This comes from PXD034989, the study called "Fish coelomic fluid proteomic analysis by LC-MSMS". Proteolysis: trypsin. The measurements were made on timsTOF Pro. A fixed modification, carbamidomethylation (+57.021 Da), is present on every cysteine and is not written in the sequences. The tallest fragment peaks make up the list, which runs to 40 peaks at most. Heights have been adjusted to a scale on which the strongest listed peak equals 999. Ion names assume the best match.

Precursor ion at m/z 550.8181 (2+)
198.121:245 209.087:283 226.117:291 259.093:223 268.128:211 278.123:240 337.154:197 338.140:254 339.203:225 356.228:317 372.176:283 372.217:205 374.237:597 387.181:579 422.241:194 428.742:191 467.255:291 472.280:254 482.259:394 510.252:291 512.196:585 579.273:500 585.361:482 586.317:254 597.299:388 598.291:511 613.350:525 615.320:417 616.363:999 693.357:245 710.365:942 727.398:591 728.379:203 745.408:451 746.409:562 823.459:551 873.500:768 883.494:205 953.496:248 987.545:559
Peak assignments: 374.24 [y3 +LNK], 616.36 [y5 +EI], 745.41 [y6 +E], 873.50 [y7 +K], 987.55 [y8 +N], 356.23 [b3 +LNK], 727.40 [b6 +EEI], 728.38 [y6-NH3], 428.74 [y7-NH3++], 339.20 [b3-NH3], 467.26 [b4-H2O], 710.37 [b6-NH3], 823.46 [b7-NH3], 259.09 [internal EE], 372.18 [internal EEI]
Best candidate: LNKEEILNK
Reliability: very high
Calculated mass: 1099.6237 Da; Precursor error: -1.9 ppm; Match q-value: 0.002; Precursor neutral mass: 1099.622 Da; Order not shown by the fragments: E5-I6, L7-K9